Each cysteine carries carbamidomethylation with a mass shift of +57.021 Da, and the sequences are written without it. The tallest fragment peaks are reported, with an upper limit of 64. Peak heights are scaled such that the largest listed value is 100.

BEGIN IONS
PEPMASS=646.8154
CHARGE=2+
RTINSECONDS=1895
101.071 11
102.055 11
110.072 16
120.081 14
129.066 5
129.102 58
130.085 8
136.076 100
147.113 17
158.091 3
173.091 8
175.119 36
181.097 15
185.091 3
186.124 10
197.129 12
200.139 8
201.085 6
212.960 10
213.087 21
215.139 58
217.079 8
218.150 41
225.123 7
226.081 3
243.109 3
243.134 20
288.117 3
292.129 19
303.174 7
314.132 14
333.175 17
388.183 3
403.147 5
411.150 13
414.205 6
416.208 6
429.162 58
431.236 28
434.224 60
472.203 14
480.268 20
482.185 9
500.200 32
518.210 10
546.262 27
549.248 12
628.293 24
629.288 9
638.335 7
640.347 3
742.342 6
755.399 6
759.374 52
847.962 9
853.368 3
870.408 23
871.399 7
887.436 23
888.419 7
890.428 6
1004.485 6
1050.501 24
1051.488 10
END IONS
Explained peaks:
136.08  imm(Y)
215.14  a2
759.37  y6
175.12  y1
431.24  y3
546.26  y4
1050.50  y8
887.44  y7
870.41  y7-NH3
243.13  b2
292.13  internal YQ
102.06  a1
101.07  imm(Q)
303.17  y2
225.12  b2-H2O
742.34  y6-NH3
414.21  y3-NH3
158.09  y1-NH3
388.18  b3-H2O
243.11  internal QN
Proposed peptide: ELYQNVDQQR, probability 0.99
Mods: none; Formula: C54H85N17O20; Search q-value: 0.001; Precursor neutral mass: 1291.616 Da; Residues whose order the peaks leave open: E1-L2, N5-V6

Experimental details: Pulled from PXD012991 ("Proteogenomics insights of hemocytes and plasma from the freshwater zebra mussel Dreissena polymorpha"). The sample derives from Dreissena polymorpha. Digest: trypsin. Data were collected on Q Exactive.